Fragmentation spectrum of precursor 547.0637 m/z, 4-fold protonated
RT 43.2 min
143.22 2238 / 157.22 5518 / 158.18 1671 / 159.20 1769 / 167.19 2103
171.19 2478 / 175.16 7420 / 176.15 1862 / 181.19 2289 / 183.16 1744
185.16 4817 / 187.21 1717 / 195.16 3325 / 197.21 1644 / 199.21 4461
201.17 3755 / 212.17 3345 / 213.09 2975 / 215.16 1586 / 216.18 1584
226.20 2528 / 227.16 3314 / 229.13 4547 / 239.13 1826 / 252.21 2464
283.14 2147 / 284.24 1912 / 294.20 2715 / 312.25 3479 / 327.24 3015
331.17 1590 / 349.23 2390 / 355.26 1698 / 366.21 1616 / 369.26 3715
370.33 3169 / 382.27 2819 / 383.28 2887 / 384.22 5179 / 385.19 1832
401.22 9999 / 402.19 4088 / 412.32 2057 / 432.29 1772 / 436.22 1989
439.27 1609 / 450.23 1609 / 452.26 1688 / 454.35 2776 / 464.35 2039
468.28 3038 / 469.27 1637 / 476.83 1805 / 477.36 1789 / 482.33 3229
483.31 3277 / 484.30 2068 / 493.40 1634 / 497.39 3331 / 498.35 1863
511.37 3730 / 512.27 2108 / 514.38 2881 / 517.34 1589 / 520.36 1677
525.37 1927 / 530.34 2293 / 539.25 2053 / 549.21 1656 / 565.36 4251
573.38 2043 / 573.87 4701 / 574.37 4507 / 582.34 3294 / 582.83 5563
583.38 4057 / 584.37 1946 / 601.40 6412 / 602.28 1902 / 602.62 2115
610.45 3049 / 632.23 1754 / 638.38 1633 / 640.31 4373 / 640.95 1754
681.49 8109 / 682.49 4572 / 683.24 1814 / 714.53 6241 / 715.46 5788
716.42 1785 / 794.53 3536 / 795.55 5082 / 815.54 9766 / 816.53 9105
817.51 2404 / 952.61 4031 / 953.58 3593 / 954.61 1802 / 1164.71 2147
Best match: ALKPTLGLIDPNHTLSLPER
Posterior probability: 99%
Modified residues: none
Monoisotopic mass: 2184.2267 Da
Error: -0.4 ppm
Matched intensity: 31%
Cleavages seen: 13 of 19
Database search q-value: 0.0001
Source protein: Probable hydroxyacid-oxoacid transhydrogenase, mitochondrial (LOC100577856, A0A7M7MPS4)
Position in protein: 220-239
Taxon: Apis mellifera
Measured neutral mass: 2184.226 Da
Fragment annotation: 401.22 [y3+], 815.54 [y7+], 681.49 [b7+], 175.16 [y1+], 601.40 [y5+], 714.53 [y6+], 185.16 [b2+], 682.49 [b7+ 13C], 640.31 [y11++], 952.61 [y8+], 201.17 [y3++], 511.37 [b5+], 794.53 [b8+], 582.34 [y10++], 383.28 [y3-H2O+], 514.38 [y4+], 454.35 [b9++], 167.19 [b2-H2O+], 602.28 [y5+ 13C], 476.83 [y8++], 493.40 [b5-H2O+]

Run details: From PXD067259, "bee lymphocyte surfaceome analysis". Species of origin: Apis mellifera. Sample conditions: material: hemocytes; extract: cell-surface tryptic shaving peptides. Proteins were proteolysed with trypsin. Fragmentation was carried out by HCD, with Orbitrap Exploris 240 as the instrument. Fragments were measured at unit resolution, so match them within 0.5 m/z.